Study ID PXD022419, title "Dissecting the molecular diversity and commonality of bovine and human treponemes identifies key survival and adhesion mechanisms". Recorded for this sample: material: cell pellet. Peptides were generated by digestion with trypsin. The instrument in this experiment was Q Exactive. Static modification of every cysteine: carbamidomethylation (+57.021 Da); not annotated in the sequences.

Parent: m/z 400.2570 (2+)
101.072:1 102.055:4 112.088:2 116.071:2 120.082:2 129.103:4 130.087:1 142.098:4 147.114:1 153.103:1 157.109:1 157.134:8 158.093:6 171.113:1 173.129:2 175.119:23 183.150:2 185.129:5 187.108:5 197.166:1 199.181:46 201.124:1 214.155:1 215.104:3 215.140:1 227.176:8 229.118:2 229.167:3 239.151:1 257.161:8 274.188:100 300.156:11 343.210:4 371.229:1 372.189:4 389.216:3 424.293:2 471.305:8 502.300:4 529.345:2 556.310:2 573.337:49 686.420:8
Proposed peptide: LIALDVR
Estimated confidence: 0.99
Mass error: +3.9 ppm; Matched intensity: 86%; Bond coverage: 6 of 6; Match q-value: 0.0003; Observed mass: 798.499 Da; Residues the ladder does not order: none
Fragment ions:
mz,ion
112.09,immonium R-NH3
157.11,y1-H2O
157.13,internal IA-CO
158.09,y1-NH3
175.12,y1
185.13,internal IA
187.11,internal DV-CO
199.18,a2
201.12,internal LD-CO
215.10,internal DV
227.18,b2
229.12,internal LD
257.16,y2-NH3
274.19,y2
300.16,internal ALD
372.19,y3-NH3
389.22,y3
502.30,y4
556.31,y5-NH3
573.34,y5
686.42,y6